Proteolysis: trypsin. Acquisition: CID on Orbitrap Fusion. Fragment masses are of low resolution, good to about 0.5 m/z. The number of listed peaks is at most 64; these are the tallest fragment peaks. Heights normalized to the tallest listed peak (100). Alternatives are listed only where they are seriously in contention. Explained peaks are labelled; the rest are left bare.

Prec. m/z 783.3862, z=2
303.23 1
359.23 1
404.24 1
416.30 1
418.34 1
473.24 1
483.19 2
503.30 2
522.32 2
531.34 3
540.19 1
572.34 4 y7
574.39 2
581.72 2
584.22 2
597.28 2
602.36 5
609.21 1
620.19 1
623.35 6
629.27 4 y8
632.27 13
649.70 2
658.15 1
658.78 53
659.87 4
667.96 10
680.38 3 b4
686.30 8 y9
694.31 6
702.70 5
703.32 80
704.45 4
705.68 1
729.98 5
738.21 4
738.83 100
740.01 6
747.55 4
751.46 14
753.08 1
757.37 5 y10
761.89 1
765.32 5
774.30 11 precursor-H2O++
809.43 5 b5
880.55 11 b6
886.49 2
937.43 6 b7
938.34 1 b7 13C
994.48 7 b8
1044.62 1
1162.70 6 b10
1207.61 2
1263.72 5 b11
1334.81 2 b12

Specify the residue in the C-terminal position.
Alanine [A].

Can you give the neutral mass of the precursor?
Computed: 1564.758 Da. Method: (m/z − 1.00728) × 2.

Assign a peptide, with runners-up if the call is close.
[TMT6plex]-EYSAEAGGPATAAAA
Confidence: 0.99
Could also be: none

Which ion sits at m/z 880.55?
m/z 880.55 is identified as b6, representing the first 6 residues (EYSAEA), charge 1+.

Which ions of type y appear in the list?
y7, y8, y9 and y10.